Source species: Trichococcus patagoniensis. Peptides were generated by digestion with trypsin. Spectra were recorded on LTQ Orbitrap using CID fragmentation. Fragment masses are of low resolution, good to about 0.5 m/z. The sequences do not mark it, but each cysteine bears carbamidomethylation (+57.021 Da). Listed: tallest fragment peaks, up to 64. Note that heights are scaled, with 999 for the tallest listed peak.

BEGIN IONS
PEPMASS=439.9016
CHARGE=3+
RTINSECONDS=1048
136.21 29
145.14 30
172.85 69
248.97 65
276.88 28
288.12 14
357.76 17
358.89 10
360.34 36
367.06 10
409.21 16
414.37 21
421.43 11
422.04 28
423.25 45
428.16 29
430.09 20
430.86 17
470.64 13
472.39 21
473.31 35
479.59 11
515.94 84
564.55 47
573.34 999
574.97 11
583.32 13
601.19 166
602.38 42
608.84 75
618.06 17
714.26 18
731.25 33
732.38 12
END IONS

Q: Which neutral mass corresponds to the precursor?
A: Result 1316.683 Da; calc: (m/z − 1.00728) × 3.

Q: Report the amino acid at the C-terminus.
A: Arginine, symbol R.

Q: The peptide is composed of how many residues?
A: 12 residues.

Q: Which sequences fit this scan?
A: TADSSRNLLNAR 99%

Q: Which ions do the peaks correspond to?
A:
172.85 → b2
423.25 → b8++
472.39 → y8++
473.31 → y4
515.94 → y9++
573.34 → y10++
601.19 → b6-NH3
602.38 → b6-NH3 isotope
608.84 → y11++

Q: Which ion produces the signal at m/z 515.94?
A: The ion observed at m/z 515.94 is y9++. It represents the last 9 residues (SSRNLLNAR), charge 2+.

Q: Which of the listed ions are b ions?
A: b2 and b8.

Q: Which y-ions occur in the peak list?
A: y4, y8, y9, y10 and y11.